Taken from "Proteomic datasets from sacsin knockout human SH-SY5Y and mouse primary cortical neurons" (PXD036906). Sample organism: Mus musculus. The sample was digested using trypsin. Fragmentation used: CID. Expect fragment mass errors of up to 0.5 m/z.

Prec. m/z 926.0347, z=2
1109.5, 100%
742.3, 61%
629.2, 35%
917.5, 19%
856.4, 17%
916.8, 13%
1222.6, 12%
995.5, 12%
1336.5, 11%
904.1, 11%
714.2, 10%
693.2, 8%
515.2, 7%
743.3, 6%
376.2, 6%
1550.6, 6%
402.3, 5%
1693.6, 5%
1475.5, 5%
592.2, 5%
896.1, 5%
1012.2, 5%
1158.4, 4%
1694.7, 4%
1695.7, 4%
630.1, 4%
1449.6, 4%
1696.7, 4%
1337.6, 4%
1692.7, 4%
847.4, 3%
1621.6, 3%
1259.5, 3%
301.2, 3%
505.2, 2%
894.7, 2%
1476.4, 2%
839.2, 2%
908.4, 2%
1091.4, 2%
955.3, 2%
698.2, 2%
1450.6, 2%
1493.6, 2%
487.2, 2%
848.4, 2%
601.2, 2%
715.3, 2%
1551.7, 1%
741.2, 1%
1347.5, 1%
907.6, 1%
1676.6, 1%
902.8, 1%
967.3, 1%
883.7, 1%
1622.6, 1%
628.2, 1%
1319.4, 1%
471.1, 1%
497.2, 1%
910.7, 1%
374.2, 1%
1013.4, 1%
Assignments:
y1 +K[TMT6plex] 376.2
y2 +E 505.2
y3 +S 592.2
y4 +T 693.2
y5 +Y 856.4
y7 +GV 1012.2
y8 +P 1109.5
y9 +L 1222.6
y10 +N 1336.5
y11 +L 1449.6
y12 +T 1550.6
b1 +[TMT6plex]-A 301.2
b2 +T 402.3
b3 +L 515.2
b4 +N 629.2
b5 +L 742.3
b8 +PGV 995.5
b9 +Y 1158.4
b10 +T 1259.5
b12 +SE 1475.5
a5 714.2
parent-H2O 2+ 916.8
b4 isotope 630.1
b5 isotope 743.3
y7 isotope 1013.4
y10 isotope 1337.6
y11 isotope 1450.6
b12 isotope 1476.4
y12 isotope 1551.7
Proposed peptide: [TMT6plex]-ATLNLPGVYTSEK[TMT6plex]
Assignment confidence: almost certain
Modified residues: a TMT 6/10/11-plex tag on the N-terminus and a TMT 6/10/11-plex tag on K13
Formula: C78[13C]8H141N17[15N]2O25
Mass error: -0.4 ppm
Intensity explained: 78%
Protein: Cytoplasmic phosphatidylinositol transfer protein 1 (Pitpnc1, Q8K4R4)
Species: Mus musculus
Neutral mass: 1850.055 Da
Stretches of unproven order: G7-V8